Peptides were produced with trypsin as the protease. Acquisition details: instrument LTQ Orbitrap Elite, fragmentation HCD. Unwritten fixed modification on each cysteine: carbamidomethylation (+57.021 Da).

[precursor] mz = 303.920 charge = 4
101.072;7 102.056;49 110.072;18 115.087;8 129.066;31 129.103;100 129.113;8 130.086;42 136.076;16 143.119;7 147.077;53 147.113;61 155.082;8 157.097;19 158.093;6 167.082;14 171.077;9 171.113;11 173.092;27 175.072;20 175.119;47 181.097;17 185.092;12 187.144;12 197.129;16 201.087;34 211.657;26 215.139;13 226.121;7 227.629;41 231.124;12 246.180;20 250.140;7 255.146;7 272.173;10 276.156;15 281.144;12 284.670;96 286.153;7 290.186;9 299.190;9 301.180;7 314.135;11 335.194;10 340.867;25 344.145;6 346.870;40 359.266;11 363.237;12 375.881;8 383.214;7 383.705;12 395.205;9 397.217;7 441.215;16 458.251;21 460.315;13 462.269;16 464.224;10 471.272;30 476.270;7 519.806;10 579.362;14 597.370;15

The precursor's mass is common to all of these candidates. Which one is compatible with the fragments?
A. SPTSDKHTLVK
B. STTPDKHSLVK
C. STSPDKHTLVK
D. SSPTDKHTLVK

Pick D, SSPTDKHTLVK. Matches among the b and y ions: 9 for A, 5 for B, 8 for C and 12 for D.

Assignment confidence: 99%
Marked peaks:
* 110.072 = immonium H
* 129.103 = y1-H2O
* 130.086 = y1-NH3
* 147.077 = a2
* 147.113 = y1
* 175.072 = b2
* 246.180 = y2
* 290.186 = y5-H2O^2
* 299.190 = y5^2
* 314.135 = internal-PTD
* 346.870 = y9^3
* 359.266 = y3
* 363.237 = y6^2
* 375.881 = y10^3
* 460.315 = y4
* 462.269 = y8-H2O^2
* 471.272 = y8^2
* 519.806 = y9^2
* 579.362 = y5-H2O
* 597.370 = y5